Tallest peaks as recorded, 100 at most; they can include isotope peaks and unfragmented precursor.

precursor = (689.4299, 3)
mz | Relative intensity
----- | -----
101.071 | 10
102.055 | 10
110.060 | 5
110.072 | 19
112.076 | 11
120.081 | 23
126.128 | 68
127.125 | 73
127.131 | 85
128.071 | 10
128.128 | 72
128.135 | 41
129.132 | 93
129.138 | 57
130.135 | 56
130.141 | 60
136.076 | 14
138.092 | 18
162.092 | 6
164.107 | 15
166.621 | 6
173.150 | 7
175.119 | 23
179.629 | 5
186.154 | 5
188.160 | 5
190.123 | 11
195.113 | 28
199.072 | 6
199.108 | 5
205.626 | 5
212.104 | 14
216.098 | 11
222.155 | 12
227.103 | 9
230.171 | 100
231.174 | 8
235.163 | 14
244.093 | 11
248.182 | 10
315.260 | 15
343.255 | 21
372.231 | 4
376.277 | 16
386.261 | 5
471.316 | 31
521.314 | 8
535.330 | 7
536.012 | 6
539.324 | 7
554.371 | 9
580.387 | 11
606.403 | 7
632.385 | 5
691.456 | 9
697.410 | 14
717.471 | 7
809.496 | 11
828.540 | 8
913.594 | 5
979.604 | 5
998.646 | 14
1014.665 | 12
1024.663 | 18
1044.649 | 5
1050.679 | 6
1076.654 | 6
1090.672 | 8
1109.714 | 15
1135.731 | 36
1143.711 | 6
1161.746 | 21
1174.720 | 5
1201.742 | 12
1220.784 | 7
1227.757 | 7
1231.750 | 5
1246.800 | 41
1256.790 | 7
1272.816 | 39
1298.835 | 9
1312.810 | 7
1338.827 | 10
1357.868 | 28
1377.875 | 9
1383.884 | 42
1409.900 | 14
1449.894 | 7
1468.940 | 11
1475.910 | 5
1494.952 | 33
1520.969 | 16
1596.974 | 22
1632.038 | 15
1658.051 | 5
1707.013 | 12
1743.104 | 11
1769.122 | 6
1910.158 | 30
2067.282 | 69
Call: (+229.16)-IQPEILELIK(+229.16)QQR 90%
Elemental formula: C88[13C]8H166N22[15N]2O25
Monoisotopic mass: 2065.2665 Da
Precursor mass error: +0.7 ppm
Explained intensity: 47%
Cleavages seen: 7 of 12
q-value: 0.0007
Order not shown by the fragments: P3-E4, L8-Q12
Ions assigned: 230.171 -> whole tag, 129.132 -> tag reporter, 127.131 -> tag reporter, 127.125 -> tag reporter, 128.128 -> tag reporter, 126.128 -> tag reporter, 130.141 -> tag reporter, 129.138 -> tag reporter, 130.135 -> tag reporter, 128.135 -> tag reporter, 471.316 -> b2, 175.119 -> y1, 343.255 -> b1, 315.260 -> a1, 697.410 -> b4, 1014.665 -> y6, 1707.013 -> y12-NH3, 101.071 -> imm. Q, 102.055 -> imm. E, 231.174 -> whole tag isotope, 1256.790 -> y8, 1143.711 -> y7

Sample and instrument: Organism: Homo sapiens. Recorded for this sample: strain: iPSC line with NKX2-1 GFP and SFTPC tdTomato reporters; material: iPSC-derived alveolar epithelial type 2 cells; genotype: doxycycline-inducible KRAS G12D in AAVS1; extract: whole proteome; tmt mix: doxycycline vs vehicle. Proteins were digested with trypsin. The mass spectrometer used for acquisition was Q Exactive HF-X. These are deconvoluted peaks, so an ion of higher charge, the precursor included, can appear at its 1+ m/z.